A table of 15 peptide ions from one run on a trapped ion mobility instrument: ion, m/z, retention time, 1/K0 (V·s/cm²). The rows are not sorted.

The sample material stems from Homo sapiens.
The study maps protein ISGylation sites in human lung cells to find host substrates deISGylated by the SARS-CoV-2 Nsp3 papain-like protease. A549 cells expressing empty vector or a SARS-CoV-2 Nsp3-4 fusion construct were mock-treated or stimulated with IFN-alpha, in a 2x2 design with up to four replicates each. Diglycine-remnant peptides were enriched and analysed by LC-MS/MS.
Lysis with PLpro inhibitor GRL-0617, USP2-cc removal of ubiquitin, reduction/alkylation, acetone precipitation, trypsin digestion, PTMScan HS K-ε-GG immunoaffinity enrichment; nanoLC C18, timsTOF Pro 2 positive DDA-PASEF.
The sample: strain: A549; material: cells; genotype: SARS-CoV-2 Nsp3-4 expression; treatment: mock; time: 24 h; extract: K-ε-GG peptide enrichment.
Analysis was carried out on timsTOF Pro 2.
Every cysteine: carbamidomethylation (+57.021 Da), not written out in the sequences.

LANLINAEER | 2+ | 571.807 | 29.9 min | 0.830
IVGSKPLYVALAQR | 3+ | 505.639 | 33.9 min | 0.792
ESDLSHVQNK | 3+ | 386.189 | 16.2 min | 0.716
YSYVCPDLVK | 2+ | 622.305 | 33.3 min | 0.910
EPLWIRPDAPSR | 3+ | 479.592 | 32.4 min | 0.785
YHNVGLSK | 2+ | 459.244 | 17.9 min | 0.753
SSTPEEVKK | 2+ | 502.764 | 13.9 min | 0.782
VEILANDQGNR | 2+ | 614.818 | 23.9 min | 0.851
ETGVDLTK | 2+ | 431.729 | 21.7 min | 0.745
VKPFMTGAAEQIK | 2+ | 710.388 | 28.8 min | 0.927
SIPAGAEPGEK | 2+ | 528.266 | 20.2 min | 0.798
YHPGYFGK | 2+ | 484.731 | 22.9 min | 0.778
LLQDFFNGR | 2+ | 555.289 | 39.3 min | 0.825
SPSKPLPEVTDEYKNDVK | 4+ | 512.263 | 26.9 min | 0.823
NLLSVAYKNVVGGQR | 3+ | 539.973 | 39.9 min | 0.809